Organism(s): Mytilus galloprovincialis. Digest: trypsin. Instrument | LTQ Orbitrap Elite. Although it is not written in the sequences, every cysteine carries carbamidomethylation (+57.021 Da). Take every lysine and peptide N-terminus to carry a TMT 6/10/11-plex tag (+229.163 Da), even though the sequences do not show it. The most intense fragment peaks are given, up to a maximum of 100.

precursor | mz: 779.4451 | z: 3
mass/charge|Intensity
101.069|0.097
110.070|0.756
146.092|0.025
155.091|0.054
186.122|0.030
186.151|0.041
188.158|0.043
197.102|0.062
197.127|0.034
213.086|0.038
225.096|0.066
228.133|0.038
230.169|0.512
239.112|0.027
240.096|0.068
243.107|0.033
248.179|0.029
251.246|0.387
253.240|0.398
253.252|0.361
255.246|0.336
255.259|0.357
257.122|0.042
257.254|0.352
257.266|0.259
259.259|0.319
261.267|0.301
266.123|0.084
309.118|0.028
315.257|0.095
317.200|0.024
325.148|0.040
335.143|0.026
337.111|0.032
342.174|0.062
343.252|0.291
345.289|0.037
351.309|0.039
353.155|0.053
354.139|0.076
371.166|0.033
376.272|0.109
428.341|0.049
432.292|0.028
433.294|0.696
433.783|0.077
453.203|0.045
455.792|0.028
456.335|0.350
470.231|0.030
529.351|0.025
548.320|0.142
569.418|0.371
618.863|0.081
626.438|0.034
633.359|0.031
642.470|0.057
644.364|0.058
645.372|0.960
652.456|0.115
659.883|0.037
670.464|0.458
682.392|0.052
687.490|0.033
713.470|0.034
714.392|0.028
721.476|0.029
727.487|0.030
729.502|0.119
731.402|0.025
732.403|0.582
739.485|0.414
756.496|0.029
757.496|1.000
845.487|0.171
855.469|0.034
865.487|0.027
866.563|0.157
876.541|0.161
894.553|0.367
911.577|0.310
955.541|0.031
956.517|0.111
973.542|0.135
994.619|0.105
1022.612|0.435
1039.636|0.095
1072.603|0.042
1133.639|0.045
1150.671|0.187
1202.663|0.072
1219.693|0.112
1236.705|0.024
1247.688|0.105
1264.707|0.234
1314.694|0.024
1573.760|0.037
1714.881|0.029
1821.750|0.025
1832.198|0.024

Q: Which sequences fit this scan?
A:
#1 LILTSHQQNVQLSPN(+0.98)GK 0.99

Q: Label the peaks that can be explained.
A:
101.069 immonium Q
110.070 immonium H
197.102 internal SH-CO
213.086 internal PN(+0.98)
225.096 internal SH
228.133 internal VQ
230.169 cleaved tag
243.107 internal QN
257.122 internal QQ
266.123 internal HQ
315.257 a(1)+
335.143 internal SHQ-H2O
342.174 internal QNV
343.252 b(1)+
353.155 internal SHQ
371.166 internal QQN
376.272 y(1)+
428.341 a(2)+
433.294 y(2)+
456.335 b(2)+
470.231 internal QQNV
548.320 y(3)+
569.418 b(3)+
642.470 a(4)+
645.372 y(4)+
652.456 b(4)-H2O+
670.464 b(4)+
682.392 b(10)++
714.392 y(5)-H2O+
729.502 a(5)+
732.403 y(5)+
739.485 b(5)-H2O+
757.496 b(5)+
845.487 y(6)+
866.563 a(6)+
876.541 b(6)-H2O+
894.553 b(6)+
955.541 y(7)-H2O+
956.517 y(7)-NH3+
973.542 y(7)+
994.619 a(7)+
1022.612 b(7)+
1072.603 y(8)+
1133.639 b(8)-NH3+
1150.671 b(8)+
1247.688 b(9)-NH3+
1264.707 b(9)+

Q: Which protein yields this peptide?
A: VWFD domain-containing protein (MGAL_10B092382A, A0A8B6HNF8), residues 2646 to 2662; the same sequence is also encoded elsewhere (other genes: 3).